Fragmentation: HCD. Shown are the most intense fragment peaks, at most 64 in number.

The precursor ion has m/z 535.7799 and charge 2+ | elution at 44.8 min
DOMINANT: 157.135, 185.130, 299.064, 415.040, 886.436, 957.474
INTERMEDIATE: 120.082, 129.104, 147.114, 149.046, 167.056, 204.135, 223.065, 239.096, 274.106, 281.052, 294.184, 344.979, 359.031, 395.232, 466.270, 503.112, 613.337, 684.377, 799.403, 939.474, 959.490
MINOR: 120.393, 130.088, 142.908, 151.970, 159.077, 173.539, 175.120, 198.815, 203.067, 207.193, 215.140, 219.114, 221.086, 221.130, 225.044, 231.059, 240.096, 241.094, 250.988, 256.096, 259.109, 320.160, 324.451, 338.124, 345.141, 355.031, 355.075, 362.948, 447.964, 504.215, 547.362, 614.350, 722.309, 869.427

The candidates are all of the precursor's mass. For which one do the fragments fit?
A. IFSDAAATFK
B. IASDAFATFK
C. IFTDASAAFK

Result: B, IASDAFATFK. Count the b and y ions that match: 5 for A, 10 for B and 3 for C.

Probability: 0.99
Identified fragments: y8 = 886.436; a2 = 157.135; y9 = 957.474; b2 = 185.130; y6 = 684.377; y3 = 395.232; y1-H2O = 129.104; y7 = 799.403; y4 = 466.270; y5 = 613.337; immonium F = 120.082; ASD internal = 274.106; y1 = 147.114; y2 = 294.184; SD internal = 203.067; ASDA internal = 345.141; ASD-H2O internal = 256.096; y1-NH3 = 130.088; AS internal = 159.077; AF internal = 219.114